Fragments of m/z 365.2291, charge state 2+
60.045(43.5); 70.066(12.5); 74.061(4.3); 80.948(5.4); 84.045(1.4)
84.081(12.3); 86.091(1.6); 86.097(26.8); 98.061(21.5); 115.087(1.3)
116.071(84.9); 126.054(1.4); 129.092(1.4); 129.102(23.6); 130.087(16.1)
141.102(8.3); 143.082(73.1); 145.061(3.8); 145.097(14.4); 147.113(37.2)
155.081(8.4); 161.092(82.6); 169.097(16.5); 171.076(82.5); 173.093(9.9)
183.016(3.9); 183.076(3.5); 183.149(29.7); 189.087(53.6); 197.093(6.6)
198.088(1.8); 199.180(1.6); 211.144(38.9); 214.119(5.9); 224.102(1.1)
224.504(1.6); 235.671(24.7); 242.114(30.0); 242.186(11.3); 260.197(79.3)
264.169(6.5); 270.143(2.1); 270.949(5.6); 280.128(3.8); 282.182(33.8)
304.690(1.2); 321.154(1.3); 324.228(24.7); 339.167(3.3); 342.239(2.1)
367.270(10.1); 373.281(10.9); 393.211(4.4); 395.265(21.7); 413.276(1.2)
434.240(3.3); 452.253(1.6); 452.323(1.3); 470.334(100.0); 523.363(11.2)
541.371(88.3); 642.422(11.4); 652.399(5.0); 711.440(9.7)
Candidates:
- STAPILK: confident
Elemental formula: C33H60N8O10
Observed mass: 728.444 Da
Order not shown by the fragments: none
Peak assignments:
| m/z | ion |
|---|---|
| 147.113 | y1 |
| 260.197 | y2 |
| 373.281 | y3 |
| 470.334 | y4 |
| 235.671 | y4++ |
| 541.371 | y5 |
| 642.422 | y6 |
| 189.087 | b2 |
| 129.102 | y1-H2O |
| 130.087 | y1-NH3 |
| 242.186 | y2-H2O |
| 452.323 | y4-H2O |
| 171.076 | b2-H2O |
| 242.114 | b3-H2O |
| 339.167 | b4-H2O |
| 452.253 | b5-H2O |
| 60.045 | a1 |
| 161.092 | a2 |
| 141.102 | internal AP-CO |
| 145.097 | internal TA-CO |
| 155.081 | internal TA-H2O |
| 169.097 | internal AP |
| 173.093 | internal TA |
| 183.149 | internal PI-CO |
| 211.144 | internal PI |
| 270.143 | internal TAP |
| 282.182 | internal API |
| 324.228 | internal PIL |
| 395.265 | internal APIL |
| 70.066 | immonium P |
| 74.061 | immonium T |
| 84.081 | immonium K-NH3 |
| 86.097 | immonium L/I |

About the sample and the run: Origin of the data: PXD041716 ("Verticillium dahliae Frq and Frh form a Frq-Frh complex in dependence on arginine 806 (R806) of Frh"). The sample under study is from Verticillium dahliae JR2. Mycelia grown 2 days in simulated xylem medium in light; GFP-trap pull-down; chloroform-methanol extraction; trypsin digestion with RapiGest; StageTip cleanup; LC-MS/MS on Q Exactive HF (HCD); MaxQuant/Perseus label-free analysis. Recorded for this sample: strain: JR2; material: mycelium; medium: simulated xylem medium; time: 2 days; extract: GFP pull-down eluate. Protease for the digest: trypsin. Run on Q Exactive HF. Fragments with a clear isotope pattern were recalculated as singly charged ions.